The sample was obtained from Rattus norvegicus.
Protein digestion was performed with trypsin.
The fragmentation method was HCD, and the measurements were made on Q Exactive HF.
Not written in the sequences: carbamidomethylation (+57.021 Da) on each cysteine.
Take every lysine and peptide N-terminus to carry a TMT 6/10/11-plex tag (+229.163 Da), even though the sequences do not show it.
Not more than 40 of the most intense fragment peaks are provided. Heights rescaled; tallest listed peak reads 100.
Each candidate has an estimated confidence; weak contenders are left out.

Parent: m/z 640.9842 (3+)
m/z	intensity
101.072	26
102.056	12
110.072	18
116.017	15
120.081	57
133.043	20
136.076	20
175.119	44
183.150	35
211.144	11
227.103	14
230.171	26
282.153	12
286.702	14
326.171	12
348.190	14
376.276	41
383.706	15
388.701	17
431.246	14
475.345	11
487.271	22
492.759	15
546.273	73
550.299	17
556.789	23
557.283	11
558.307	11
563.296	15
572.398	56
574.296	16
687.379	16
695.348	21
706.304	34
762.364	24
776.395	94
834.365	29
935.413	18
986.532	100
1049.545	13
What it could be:
#1 SGGDCQTPLPELFDR (99%)
Formula: C79[13C]4H130N21[15N]O28S
Calculated monoisotopic mass: 1919.9250 Da
Mass error: +3.0 ppm
Intensity explained: 61%
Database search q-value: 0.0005
Observed mass: 1919.931 Da
Cleavage: one end was not made by the enzyme
Order taken from the database: S1-G3, P8-L9, P10-E11, L12-D14
Marked peaks: y1 +R at 175.119, y4 +LFD at 550.299, y6 +PE at 776.395, y6^2 at 388.701, y8 +PL at 986.532, b3 +SGG at 431.246, b4 +D at 546.273, b5 +C at 706.304, b6 +Q at 834.365, b7 +T at 935.413, int(PL-CO) at 183.150, int(PL) at 211.144, int(PE) at 227.103, imm Q at 101.072, imm E at 102.056, imm F at 120.081, imm C(cam) at 133.043, intact tag at 230.171